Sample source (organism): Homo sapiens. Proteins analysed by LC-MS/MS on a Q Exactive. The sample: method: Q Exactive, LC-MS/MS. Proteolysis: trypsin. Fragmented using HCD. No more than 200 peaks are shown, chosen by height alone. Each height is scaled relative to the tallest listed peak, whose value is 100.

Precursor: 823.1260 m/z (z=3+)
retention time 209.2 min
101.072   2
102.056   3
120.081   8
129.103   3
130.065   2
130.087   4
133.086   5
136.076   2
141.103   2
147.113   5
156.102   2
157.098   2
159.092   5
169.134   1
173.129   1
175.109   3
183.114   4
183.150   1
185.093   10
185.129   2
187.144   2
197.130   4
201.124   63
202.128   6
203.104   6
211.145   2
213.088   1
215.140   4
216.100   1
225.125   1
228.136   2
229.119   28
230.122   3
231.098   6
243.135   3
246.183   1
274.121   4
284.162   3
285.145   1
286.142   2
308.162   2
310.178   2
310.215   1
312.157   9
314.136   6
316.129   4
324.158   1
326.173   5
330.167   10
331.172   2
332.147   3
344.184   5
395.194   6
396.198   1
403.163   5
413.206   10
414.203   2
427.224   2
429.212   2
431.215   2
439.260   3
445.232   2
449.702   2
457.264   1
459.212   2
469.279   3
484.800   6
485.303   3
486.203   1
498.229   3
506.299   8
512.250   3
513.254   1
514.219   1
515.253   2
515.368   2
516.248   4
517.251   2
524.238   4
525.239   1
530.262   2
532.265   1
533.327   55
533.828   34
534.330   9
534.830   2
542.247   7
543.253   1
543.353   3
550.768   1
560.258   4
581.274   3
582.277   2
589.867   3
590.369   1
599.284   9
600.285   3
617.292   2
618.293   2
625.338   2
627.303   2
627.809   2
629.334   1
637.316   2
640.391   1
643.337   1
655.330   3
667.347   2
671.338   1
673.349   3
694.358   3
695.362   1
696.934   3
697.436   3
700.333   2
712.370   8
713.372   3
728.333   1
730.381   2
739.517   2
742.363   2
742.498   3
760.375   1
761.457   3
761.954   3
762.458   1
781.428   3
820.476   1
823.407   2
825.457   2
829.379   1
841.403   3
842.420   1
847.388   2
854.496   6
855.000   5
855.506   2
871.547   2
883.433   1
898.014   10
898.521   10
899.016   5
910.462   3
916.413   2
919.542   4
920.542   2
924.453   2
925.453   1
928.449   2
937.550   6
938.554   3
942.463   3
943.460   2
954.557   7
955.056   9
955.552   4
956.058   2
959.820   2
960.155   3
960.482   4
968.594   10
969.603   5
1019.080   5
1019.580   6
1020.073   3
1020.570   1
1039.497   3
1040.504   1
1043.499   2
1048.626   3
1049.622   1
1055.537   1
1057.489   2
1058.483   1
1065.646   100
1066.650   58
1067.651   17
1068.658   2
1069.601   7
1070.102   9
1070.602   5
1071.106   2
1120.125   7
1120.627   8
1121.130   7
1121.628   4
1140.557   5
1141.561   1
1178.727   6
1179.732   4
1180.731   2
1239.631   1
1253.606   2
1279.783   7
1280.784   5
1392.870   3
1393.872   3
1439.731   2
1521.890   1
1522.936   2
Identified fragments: 147.113 -> y1; 246.183 -> y2; 515.368 -> y4; 742.498 -> y6; 871.547 -> y7; 968.594 -> y8; 484.800 -> y8(2+); 1065.646 -> y9; 533.327 -> y9(2+); 1178.727 -> y10; 589.867 -> y10(2+); 1279.783 -> y11; 640.391 -> y11(2+); 1392.870 -> y12; 696.934 -> y12(2+); 761.457 -> y13(2+); 854.496 -> y14(2+); 898.014 -> y15(2+); 954.557 -> y16(2+); 1019.080 -> y17(2+); 1069.601 -> y18(2+); 1120.125 -> y19(2+); 229.119 -> b2; 330.167 -> b3; 431.215 -> b4; 560.258 -> b5; 673.349 -> b6; 760.375 -> b7; 129.103 -> y1-H2O; 130.087 -> y1-NH3; 1048.626 -> y9-NH3; 312.157 -> b3-H2O; 413.206 -> b4-H2O; 542.247 -> b5-H2O; 655.330 -> b6-H2O; 742.363 -> b7-H2O; 928.449 -> b8-H2O; 1057.489 -> b9-H2O; 201.124 -> a2; 532.265 -> a5; 175.109 -> int. TT-CO; 183.150 -> int. IP-CO; 185.093 -> int. TT-H2O; 187.144 -> int. LT-CO; 197.130 -> int. LT-H2O; 203.104 -> int. TT; 211.145 -> int. IP; 213.088 -> int. TE-H2O; 215.140 -> int. LT; 225.125 -> int. EL-H2O; 228.136 -> int. VQ; 231.098 -> int. TE; 243.135 -> int. EL; 274.121 -> int. SW; 308.162 -> int. PEV-H2O; 314.136 -> int. TTE-H2O; 316.129 -> int. WE; 324.158 -> int. PPE; 326.173 -> int. PEV; 332.147 -> int. TTE; 344.184 -> int. TEL; 403.163 -> int. SWE; 429.212 -> int. WEL; 445.232 -> int. LTTE; 457.264 -> int. ELTI; 516.248 -> int. ELSW; 530.262 -> int. WELT; 101.072 -> immonium Q; 102.056 -> immonium E; 159.092 -> immonium W; 202.128 -> a2 13C; 230.122 -> b2 13C; 331.172 -> b3 13C; 485.303 -> y8(2+) 13C; 517.251 -> int. ELSW 13C; 533.828 -> y9(2+) 13C; 534.330 -> y9(2+) 13C2; 534.830 -> y9(2+) 13C3; 543.253 -> b5-H2O 13C; 590.369 -> y10(2+) 13C; 697.436 -> y12(2+) 13C; 761.954 -> y13(2+) 13C; 762.458 -> y13(2+) 13C2; 855.000 -> y14(2+) 13C; 855.506 -> y14(2+) 13C2; 898.521 -> y15(2+) 13C; 899.016 -> y15(2+) 13C2; 955.056 -> y16(2+) 13C; 955.552 -> y16(2+) 13C2; 956.058 -> y16(2+) 13C3; 969.603 -> y8 13C; 1019.580 -> y17(2+) 13C; 1020.073 -> y17(2+) 13C2; 1020.570 -> y17(2+) 13C3; 1049.622 -> y9-NH3 13C; 1058.483 -> b9-H2O 13C; 1066.650 -> y9 13C; 1067.651 -> y9 13C2; 1068.658 -> y9 13C3; 1070.102 -> y18(2+) 13C; 1070.602 -> y18(2+) 13C2; 1071.106 -> y18(2+) 13C3; 1120.627 -> y19(2+) 13C; 1121.130 -> y19(2+) 13C2; 1121.628 -> y19(2+) 13C3; 1179.732 -> y10 13C; 1180.731 -> y10 13C2; 1280.784 -> y11 13C; 1393.872 -> y12 13C
Match: DLTTELSWELTIPPEVQRIVK
Confidence in the match: very high
Also possible: none
Modifications: none
Molecular formula: C112H183N27O35
Bond coverage: 17 of 20
Taxon: Homo sapiens
Precursor neutral mass: 2466.356 Da